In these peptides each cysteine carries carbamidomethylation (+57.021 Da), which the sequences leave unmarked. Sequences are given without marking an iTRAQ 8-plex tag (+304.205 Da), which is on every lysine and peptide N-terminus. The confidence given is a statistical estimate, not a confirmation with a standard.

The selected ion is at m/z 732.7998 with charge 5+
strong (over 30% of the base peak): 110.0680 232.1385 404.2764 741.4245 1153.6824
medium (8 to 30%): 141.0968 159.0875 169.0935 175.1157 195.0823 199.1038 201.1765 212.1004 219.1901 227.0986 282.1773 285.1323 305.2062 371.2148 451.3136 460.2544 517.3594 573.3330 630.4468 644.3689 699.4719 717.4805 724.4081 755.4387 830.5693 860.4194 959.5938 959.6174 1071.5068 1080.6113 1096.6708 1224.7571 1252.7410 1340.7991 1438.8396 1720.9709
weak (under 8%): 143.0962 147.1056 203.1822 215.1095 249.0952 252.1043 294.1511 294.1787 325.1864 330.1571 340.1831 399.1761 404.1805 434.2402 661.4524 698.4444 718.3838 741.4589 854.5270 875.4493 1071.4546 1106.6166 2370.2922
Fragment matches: 741.4245 y7 | 232.1385 y2 | 1153.6824 b8 | 404.2764 b1 | 644.3689 y6 | 517.3594 b2 | 717.4805 b4 | 573.3330 y5 | 630.4468 b3 | 1252.7410 b9 | 1096.6708 b7 | 755.4387 b11(2+) | 959.6174 b6 | 212.1004 internal-PN | 699.4719 b4-H2O | 175.1157 y1 | 460.2544 y4 | 1080.6113 y10 | 285.1323 internal-HF | 1224.7571 a9 | 830.5693 b5 | 1720.9709 b13 | 724.4081 y7-NH3 | 371.2148 y7(2+) | 1438.8396 b10 | 325.1864 internal-PNL | 399.1761 internal-FHN | 340.1831 internal-PEI
Hits: {"VLLSLEHGVWAPNLHFHNPNPEIPALLDGR": 0.99}
Molecular formula: C162[13C]7H259N46[15N]O44
Calculated mass: 3658.9679 Da
Precursor mass error: -1.4 ppm
Bond coverage: 19 of 29
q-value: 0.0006
Protein match: Fatty acid synthase (Fasn, P19096)
Precursor neutral mass: 3658.963 Da

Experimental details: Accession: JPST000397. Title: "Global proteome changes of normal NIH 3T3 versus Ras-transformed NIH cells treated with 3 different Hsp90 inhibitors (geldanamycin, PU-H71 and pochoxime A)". Origin (species): Mus musculus. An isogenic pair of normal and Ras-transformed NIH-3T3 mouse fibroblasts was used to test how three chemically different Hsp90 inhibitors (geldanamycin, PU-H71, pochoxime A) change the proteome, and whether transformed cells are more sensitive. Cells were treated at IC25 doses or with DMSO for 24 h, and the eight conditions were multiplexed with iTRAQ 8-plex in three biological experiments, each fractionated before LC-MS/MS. Cell pellets after 24 h inhibitor or DMSO treatment; tryptic digestion, iTRAQ 8-plex labelling, peptide fractionation, LC-MS/MS on TripleTOF 5600, quantification with ProteinPilot. Recorded for this sample: material: cultured fibroblast cells; time: 24 h treatment; medium: DMEM with 10% fetal bovine serum; mixed in run: normal NIH-3T3 and Ras-transformed NIH-3T3 cells treated with vehicle (DMSO), geldanamycin, PU-H71 or pochoxime A. Proteolysis was carried out with trypsin. Recorded on TripleTOF 5600.